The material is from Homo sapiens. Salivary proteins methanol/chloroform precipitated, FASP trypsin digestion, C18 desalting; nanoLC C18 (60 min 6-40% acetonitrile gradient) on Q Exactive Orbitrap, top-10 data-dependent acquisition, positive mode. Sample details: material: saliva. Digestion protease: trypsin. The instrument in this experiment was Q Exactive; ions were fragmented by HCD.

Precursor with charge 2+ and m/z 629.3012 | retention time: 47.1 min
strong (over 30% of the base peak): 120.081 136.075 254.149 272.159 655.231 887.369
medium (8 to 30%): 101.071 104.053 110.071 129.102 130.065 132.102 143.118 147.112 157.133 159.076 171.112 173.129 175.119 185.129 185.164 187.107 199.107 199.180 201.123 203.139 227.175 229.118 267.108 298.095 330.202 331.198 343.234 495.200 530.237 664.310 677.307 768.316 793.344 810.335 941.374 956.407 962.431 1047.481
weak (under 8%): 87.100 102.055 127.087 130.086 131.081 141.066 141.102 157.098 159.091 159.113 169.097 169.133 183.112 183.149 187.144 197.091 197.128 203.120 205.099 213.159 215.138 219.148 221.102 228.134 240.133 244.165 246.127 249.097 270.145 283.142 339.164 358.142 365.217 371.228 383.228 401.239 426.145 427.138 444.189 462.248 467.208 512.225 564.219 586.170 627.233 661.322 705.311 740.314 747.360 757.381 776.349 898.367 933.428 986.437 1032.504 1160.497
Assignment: ASLVPMEHC[Carbamidomethyl]IT
Conf.: low, 60%
Other possibilities: nothing close
Peak identities: [(102.055, "y1-H2O"), (104.053, "immonium M"), (110.071, "immonium H"), (131.081, "a2"), (141.066, "b2-H2O"), (159.076, "b2"), (215.138, "y2-H2O"), (244.165, "a3"), (254.149, "b3-H2O"), (272.159, "b3"), (343.234, "a4"), (358.142, "internal PME"), (371.228, "b4"), (427.138, "internal EHC[Carbamidomethyl]"), (444.189, "y7++"), (495.200, "internal PMEH"), (512.225, "y4-H2O"), (530.237, "y4"), (655.231, "internal PMEHC[Carbamidomethyl]"), (768.316, "internal PMEHC[Carbamidomethyl]I"), (887.369, "y7"), (986.437, "y8")]